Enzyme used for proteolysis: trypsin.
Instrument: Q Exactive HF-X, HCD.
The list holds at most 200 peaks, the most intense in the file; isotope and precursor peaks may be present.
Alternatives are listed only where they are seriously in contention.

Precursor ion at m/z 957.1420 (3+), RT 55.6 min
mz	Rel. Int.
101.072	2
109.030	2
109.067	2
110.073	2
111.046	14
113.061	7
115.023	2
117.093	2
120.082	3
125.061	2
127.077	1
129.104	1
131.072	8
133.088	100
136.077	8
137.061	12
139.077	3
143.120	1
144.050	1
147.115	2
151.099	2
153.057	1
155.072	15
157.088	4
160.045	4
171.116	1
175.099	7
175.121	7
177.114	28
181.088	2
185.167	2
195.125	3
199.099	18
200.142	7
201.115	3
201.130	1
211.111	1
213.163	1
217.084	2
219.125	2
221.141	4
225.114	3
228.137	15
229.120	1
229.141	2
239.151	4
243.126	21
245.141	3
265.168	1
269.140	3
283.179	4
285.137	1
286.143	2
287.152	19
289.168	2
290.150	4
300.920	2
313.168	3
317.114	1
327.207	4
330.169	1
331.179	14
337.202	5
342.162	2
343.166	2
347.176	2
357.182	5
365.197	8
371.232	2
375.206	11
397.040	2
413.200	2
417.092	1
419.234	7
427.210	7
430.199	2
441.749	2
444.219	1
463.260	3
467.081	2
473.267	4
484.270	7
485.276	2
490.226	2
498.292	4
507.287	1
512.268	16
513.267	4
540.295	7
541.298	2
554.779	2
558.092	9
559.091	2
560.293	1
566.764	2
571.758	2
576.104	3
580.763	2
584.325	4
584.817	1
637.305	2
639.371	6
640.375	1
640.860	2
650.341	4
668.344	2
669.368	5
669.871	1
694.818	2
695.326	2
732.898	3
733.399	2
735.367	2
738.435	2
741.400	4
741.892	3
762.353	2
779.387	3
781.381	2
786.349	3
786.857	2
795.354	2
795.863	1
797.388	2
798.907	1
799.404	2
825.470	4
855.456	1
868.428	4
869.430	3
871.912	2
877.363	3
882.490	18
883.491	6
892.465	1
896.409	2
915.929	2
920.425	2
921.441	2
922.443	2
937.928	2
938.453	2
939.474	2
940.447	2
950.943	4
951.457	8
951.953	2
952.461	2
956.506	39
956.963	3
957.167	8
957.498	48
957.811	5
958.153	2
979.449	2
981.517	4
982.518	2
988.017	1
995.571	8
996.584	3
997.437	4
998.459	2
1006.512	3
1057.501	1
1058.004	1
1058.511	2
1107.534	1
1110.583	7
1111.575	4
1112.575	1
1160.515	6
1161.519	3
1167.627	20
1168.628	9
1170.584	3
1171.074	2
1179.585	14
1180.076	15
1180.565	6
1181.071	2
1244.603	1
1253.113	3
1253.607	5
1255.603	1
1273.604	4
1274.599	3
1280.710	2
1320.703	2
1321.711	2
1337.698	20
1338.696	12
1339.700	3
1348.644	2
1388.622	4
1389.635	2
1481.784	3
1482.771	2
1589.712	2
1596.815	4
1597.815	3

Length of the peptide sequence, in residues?
Residue count: 28.

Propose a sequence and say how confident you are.
VAGHFPGDDTYIDGSGIGDIGSVVLHDR (confident)

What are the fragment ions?
175.121 -> y_1 | 290.150 -> y_2 | 427.210 -> y_3 | 540.295 -> y_4 | 639.371 -> y_5 | 738.435 -> y_6 | 825.470 -> y_7 | 882.490 -> y_8 | 441.749 -> y_8^2 | 995.571 -> y_9 | 498.292 -> y_9^2 | 1167.627 -> y_11 | 584.325 -> y_11^2 | 1280.710 -> y_12 | 640.860 -> y_12^2 | 669.368 -> y_13^2 | 1481.784 -> y_15 | 741.400 -> y_15^2 | 1596.815 -> y_16 | 798.907 -> y_16^2 | 855.456 -> y_17^2 | 1179.585 -> y_23^2 | 1253.113 -> y_24^2 | 171.116 -> b_2 | 228.137 -> b_3 | 365.197 -> b_4 | 512.268 -> b_5 | 781.381 -> b_8 | 896.409 -> b_9 | 997.437 -> b_10 | 1160.515 -> b_11 | 580.763 -> b_11^2 | 1273.604 -> b_12 | 637.305 -> b_12^2 | 1388.622 -> b_13 | 694.818 -> b_13^2 | 1589.712 -> b_16 | 795.354 -> b_16^2 | 937.928 -> b_19^2 | 1320.703 -> y_13-NH3 | 1170.584 -> y_23-H2O^2 | 1244.603 -> y_24-NH3^2 | 979.449 -> b_10-H2O | 490.226 -> b_10-H2O^2 | 571.758 -> b_11-H2O^2 | 1255.603 -> b_12-H2O | 786.349 -> b_16-H2O^2 | 1057.501 -> b_22-H2O^2 | 143.120 -> a_2 | 200.142 -> a_3 | 337.202 -> a_4 | 484.270 -> a_5 | 951.457 -> precursor-NH3^3 | 286.143 -> internal IDG | 317.114 -> internal DGSG | 342.162 -> internal GHF | 343.166 -> internal GIGD | 413.200 -> internal AGHF | 110.073 -> imm. H | 120.082 -> imm. F | 136.077 -> imm. Y | 229.141 -> b_3 13C | 485.276 -> a_5 13C | 513.267 -> b_5 13C | 541.298 -> y_4 13C | 640.375 -> y_5 13C | 669.871 -> y_13^2 13C | 695.326 -> b_13^2 13C | 786.857 -> b_16-H2O^2 13C | 795.863 -> b_16^2 13C | 799.404 -> y_16^2 13C | 883.491 -> y_8 13C | 1058.004 -> b_22-H2O^2 13C | 1058.511 -> b_22-H2O^2 13C2 | 1161.519 -> b_11 13C | 1168.628 -> y_11 13C | 1253.607 -> y_24^2 13C | 1274.599 -> b_12 13C | 1321.711 -> y_13-NH3 13C | 1389.635 -> b_13 13C | 1597.815 -> y_16 13C

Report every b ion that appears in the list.
b2, b3, b4, b5, b8, b9, b10, b11, b12, b13, b16 and b19.